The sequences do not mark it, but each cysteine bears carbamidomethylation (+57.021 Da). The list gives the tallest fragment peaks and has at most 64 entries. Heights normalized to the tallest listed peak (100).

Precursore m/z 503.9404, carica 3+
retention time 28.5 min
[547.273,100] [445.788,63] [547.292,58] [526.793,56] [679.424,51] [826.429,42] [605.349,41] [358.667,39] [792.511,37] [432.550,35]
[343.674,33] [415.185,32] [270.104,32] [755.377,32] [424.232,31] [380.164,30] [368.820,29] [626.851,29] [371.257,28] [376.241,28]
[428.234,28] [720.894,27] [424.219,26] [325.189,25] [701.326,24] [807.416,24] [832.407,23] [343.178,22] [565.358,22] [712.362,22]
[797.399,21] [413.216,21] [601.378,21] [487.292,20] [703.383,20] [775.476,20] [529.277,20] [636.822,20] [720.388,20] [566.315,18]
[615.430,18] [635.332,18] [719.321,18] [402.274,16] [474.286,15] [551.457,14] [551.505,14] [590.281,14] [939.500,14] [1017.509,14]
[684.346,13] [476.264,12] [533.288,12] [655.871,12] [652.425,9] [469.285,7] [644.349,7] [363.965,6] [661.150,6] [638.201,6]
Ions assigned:
m/z 547.29: y5
m/z 684.35: y6
m/z 755.38: y7
m/z 826.43: y8
m/z 939.50: y9
m/z 526.79: y10^2
m/z 626.85: y12^2
m/z 529.28: y5-H2O
What it could be:
- AGETVLIAAHGN(+0.98)SLR, probability 90%
Elemental formula: C64H108N20O22; Calculated monoisotopic mass: 1508.7947 Da; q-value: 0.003; Protein: 2,3-bisphosphoglycerate-dependent phosphoglycerate mutase (gpmA, B8GYN6); Organism: Caulobacter vibrioides; Neutral mass: 1508.799 Da

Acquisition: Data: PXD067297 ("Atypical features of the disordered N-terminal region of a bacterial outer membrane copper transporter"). Sample origin: Caulobacter vibrioides NA1000. The sample: strain: NA1000; medium: PYE. Cleaved with trypsin. Instrument: timsTOF Pro.